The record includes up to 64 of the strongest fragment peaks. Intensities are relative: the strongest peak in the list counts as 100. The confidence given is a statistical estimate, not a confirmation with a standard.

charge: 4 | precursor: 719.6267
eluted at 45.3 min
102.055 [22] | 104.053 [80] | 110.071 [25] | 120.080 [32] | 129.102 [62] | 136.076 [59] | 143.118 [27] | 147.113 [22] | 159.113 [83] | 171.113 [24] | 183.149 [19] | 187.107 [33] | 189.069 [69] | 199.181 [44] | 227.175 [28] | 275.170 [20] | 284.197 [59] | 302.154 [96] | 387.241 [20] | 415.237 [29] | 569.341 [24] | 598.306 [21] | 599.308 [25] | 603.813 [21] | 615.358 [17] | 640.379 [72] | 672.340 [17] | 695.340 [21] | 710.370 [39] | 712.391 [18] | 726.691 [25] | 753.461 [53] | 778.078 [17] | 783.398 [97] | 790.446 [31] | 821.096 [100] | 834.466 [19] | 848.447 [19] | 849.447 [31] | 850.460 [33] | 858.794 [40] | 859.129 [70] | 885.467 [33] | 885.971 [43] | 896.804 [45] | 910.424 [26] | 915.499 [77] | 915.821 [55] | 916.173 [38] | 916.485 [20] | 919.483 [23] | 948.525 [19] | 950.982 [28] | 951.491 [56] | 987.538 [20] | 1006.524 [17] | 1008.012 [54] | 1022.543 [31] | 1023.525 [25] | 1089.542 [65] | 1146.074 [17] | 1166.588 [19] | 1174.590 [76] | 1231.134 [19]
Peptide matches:
#1 MGLLLGLYNMGKYREILSQYEQQK (secure, 99%)
Molecular formula: C129H207N33O37S2
Calculated monoisotopic mass: 2874.4772 Da
Bond coverage: 15 of 23
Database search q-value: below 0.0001
From protein: Tetratricopeptide TPR_2 repeat protein (Amuc_1240, B2URI0)
Protein positions: 266-289
Measured neutral mass: 2874.478 Da
Residues the ladder does not order: G11-I16, S18-Q19, Y20-Q22
Peak identities:
821.096,y20(3+)
783.398,y19(3+)
302.154,b3
104.053,imm(M)
915.499,y23(3+)
1174.590,y19(2+)
859.129,y21(3+) iso1
189.069,b2
1089.542,y17(2+)
129.102,y1-H2O
284.197,int(GLL)
136.076,imm(Y)
951.491,y15(2+) iso1
1008.012,y16(2+)
199.181,int(LL-CO)
885.971,y14(2+) iso1
858.794,y21(3+)
885.467,y14(2+)
415.237,b4
227.175,int(LL)
950.982,y15(2+)
143.118,int(GL-CO)
910.424,y7
726.691,y17(3+)
1023.525,y8
171.113,int(GL)
147.113,y1
102.055,imm(E)
695.340,y5
387.241,a4
275.170,y2
848.447,y13-NH3(2+)
1231.134,y20(2+)
1146.074,y18(2+)
672.340,y16(3+)

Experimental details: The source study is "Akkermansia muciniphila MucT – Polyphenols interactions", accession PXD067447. Species of origin: Akkermansia muciniphila ATCC BAA-835. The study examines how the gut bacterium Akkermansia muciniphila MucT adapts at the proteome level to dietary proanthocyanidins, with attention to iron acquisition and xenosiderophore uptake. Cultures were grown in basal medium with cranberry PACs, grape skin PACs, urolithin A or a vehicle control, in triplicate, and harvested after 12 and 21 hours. Proteolysis: trypsin. Fragmentation: HCD; instrument: Orbitrap Exploris 480.